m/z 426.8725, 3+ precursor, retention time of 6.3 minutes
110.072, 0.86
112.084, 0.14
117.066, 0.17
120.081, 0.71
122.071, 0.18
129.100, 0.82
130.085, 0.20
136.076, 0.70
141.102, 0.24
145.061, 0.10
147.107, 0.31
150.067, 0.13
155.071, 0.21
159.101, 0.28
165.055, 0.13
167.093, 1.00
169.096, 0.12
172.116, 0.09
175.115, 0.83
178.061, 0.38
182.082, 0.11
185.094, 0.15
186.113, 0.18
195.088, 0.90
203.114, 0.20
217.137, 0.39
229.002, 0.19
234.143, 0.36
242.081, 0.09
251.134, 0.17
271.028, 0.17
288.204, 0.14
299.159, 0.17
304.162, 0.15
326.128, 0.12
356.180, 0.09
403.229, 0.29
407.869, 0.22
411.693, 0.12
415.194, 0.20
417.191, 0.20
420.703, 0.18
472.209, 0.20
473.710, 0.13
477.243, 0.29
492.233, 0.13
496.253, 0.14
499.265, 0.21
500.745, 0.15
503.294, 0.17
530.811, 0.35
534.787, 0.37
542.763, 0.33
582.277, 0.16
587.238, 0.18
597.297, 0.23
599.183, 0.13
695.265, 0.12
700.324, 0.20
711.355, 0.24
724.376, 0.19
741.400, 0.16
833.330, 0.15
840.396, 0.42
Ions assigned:
y2 +ER 304.162
y3 +V 403.229
y4++ +H[Carbamidomethyl] 299.159
y5 +N 711.355
y5++ 356.180
y6 +E 840.396
y6++ 420.703
y7++ +L 477.243
y8++ +M 542.763
b2 +GH 195.088
b3 +M 326.128
y6-H2O++ 411.693
a2 167.093
imm. H 110.072
First choice: GHMLENH[Carbamidomethyl]VER (prob. 0.90)
Formula: C52H83N19O17S | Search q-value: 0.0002 | From protein: Inter-alpha-trypsin inhibitor heavy chain H1 (ITIH1, P19827) | Location: 555-564 | Precursor neutral mass: 1277.596 Da | Residues the ladder does not order: G1-H2, E9-R10

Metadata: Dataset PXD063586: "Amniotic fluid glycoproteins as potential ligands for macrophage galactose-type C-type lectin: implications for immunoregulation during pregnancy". Sample origin: Homo sapiens. Conditions of this sample: material: amniotic fluid. Proteolysis: trypsin. Recorded on Orbitrap Exploris 480.